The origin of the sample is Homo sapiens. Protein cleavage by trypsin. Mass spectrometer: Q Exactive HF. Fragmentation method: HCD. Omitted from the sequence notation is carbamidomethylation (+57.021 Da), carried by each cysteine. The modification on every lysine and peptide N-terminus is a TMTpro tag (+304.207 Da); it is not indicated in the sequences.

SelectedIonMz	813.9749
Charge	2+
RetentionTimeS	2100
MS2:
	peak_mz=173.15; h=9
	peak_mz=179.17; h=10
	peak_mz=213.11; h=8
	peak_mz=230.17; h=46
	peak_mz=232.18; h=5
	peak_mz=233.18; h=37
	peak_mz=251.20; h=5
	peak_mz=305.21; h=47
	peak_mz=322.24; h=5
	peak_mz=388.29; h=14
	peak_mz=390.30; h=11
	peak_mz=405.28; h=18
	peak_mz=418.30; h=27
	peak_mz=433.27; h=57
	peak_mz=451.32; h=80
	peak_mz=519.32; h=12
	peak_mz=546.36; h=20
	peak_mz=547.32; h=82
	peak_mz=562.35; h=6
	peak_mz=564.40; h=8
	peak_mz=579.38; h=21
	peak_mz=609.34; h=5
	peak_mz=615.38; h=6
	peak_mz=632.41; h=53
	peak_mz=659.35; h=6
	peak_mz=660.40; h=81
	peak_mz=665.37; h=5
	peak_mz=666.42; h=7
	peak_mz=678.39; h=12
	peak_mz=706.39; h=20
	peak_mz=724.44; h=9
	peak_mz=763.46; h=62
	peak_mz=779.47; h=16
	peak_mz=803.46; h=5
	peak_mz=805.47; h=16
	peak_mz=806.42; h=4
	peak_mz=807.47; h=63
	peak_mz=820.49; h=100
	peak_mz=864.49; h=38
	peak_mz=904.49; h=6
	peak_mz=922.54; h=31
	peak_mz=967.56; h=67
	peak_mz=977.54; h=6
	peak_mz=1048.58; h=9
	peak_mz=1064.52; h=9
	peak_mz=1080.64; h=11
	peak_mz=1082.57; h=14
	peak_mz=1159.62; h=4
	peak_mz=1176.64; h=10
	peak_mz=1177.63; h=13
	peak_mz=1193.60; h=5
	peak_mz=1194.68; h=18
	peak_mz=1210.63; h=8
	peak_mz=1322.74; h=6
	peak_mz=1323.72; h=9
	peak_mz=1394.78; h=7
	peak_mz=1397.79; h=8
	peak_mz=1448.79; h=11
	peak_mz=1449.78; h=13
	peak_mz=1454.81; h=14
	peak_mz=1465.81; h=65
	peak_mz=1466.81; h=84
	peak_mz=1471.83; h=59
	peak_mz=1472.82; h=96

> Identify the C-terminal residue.
K = lysine.

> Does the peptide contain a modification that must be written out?
No, there is none to report.

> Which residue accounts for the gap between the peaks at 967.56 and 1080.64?
Delta = 113.08; match: leucine or isoleucine (L/I) (residue mass 113.08).

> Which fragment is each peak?
451.32 -> y1 +K; 579.38 -> y2 +Q; 763.46 -> y4 +PS; 820.49 -> y5 +G; 967.56 -> y6 +F; 1080.64 -> y7 +I; 1194.68 -> y8 +N; 433.27 -> b1 +Q; 547.32 -> b2 +N; 660.40 -> b3 +I; 807.47 -> b4 +F; 864.49 -> b5 +G; 1048.58 -> b7 +PS; 1176.64 -> b8 +Q; 562.35 -> y2-NH3; 803.46 -> y5-NH3; 405.28 -> a1; 519.32 -> a2; 632.41 -> a3; 779.47 -> a4; 805.47 -> prec-NH3++; 305.21 -> tag ion

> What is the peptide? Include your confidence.
QNIFGPSQK - 99%

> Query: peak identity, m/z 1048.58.
The ion at m/z 1048.58 is b7, corresponding to the first 7 residues (QNIFGPS), charge 1+.